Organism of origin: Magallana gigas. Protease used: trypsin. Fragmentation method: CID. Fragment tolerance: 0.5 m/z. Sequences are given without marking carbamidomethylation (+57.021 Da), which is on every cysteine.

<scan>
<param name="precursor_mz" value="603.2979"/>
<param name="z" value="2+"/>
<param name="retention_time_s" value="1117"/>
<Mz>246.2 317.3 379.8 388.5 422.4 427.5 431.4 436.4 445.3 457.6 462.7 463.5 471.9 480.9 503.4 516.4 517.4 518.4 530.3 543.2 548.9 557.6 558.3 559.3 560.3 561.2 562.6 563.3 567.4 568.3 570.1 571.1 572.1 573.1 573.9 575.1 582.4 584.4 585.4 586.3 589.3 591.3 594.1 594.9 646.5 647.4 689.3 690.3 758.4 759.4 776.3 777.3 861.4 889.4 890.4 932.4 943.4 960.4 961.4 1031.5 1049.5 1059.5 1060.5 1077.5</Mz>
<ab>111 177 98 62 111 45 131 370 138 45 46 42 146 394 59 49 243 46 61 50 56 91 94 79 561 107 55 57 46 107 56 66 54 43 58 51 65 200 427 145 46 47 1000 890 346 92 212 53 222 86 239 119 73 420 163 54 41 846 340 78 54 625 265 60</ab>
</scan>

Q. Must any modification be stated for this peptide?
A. Nope.

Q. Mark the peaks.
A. 246.2 [y2]; 517.4 [y5]; 646.5 [y6]; 1049.5 [y10]; 560.3 [b5]; 689.3 [b6]; 776.3 [b7]; 960.4 [b9]; 480.9 [b9++]; 1059.5 [b10]; 543.2 [b5-NH3]; 758.4 [b7-H2O]; 943.4 [b9-NH3]; 861.4 [a8]; 932.4 [a9]; 317.3 [y3 or b2]; 889.4 [y9 or b8]; 594.1 [precursor-H2O++]; 518.4 [y5 isotope]; 561.2 [b5 isotope]; 647.4 [y6 isotope]; 690.3 [b6 isotope]; 759.4 [b7-H2O isotope]; 777.3 [b7 isotope]; 961.4 [b9 isotope]; 1060.5 [b10 isotope]

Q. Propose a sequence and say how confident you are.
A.
* RCAGDESIAVK (99%)